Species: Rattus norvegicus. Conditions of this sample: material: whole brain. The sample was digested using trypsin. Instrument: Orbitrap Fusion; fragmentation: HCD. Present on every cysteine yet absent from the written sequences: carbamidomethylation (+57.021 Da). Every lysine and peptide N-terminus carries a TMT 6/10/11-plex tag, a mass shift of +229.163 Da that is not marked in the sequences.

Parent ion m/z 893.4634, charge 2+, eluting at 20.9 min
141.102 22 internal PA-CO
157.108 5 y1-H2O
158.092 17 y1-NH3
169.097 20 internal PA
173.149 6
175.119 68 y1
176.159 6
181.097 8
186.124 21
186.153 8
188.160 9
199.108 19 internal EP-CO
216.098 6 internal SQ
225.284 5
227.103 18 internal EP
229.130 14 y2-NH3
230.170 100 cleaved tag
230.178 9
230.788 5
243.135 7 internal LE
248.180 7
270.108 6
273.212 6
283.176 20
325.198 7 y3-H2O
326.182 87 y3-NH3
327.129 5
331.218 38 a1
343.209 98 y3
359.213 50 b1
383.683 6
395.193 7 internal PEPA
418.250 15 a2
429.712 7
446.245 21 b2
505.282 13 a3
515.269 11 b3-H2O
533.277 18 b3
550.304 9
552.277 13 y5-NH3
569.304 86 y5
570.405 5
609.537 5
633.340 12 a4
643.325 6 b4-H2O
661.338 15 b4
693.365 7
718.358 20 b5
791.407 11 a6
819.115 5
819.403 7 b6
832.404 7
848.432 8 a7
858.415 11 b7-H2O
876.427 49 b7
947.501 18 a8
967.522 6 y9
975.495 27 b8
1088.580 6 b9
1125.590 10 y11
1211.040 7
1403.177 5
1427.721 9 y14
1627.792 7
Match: ESSQGTGVLEPEPAR, 0.99
Mods: only the fixed ones
Molecular formula: C72[13C]4H125N20[15N]O28
Calculated mass: 1784.9107 Da
Error: +0.8 ppm
Cleavages seen: 12 of 14
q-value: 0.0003
Species: Rattus norvegicus
Measured neutral mass: 1784.912 Da
Order taken from the database: P11-E12, P13-A14